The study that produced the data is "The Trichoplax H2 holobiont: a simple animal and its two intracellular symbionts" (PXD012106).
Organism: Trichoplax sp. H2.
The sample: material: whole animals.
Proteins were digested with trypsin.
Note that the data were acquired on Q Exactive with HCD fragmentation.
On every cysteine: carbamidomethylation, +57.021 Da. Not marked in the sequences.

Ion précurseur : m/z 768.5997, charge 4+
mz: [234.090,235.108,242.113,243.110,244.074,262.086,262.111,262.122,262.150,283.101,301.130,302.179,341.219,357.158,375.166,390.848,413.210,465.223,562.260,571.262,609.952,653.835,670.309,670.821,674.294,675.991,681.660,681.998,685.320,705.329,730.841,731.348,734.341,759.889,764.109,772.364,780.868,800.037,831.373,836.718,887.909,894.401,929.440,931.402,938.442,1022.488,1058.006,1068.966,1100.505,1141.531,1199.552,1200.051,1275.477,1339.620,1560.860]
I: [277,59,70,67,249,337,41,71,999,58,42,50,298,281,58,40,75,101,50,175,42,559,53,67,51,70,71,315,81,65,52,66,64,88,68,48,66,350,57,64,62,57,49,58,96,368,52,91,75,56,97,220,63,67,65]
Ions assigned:
262.150 → y2 +SR
929.440 → y8
465.223 → y8++
1141.531 → y10 +PD
571.262 → y10++
1339.620 → y12 +PT
670.309 → y12++
1100.505 → y19++
1199.552 → y21++ +PT
800.037 → y21+++
262.086 → b2 +CT
375.166 → b3 +I
674.294 → b6 +GNQ
562.260 → y10-H2O++
244.074 → b2-H2O
357.158 → b3-H2O
234.090 → a2
764.109 → prec-H2O++++
243.110 → internal NQ
301.130 → internal WN
413.210 → internal IGNQ
1200.051 → y21++ 13C
Sequence: CTIGNQPTSTDEWNKPTPDHSQLSDSR, fairly high
Mods: only the fixed ones; Precursor mass error: +0.3 ppm; Intensity explained: 53%; Backbone bonds with an ion: 8 of 26; From protein: WIBG Mago-binding domain-containing protein (TRIADDRAFT_22941, B3RQS8); Protein positions: 109-135; Precursor neutral mass: 3070.370 Da; Order taken from the database: C1-T2, G4-Q6, P7-T8, S9-K15, P16-T17, P18-D19, H20-D25, S26-R27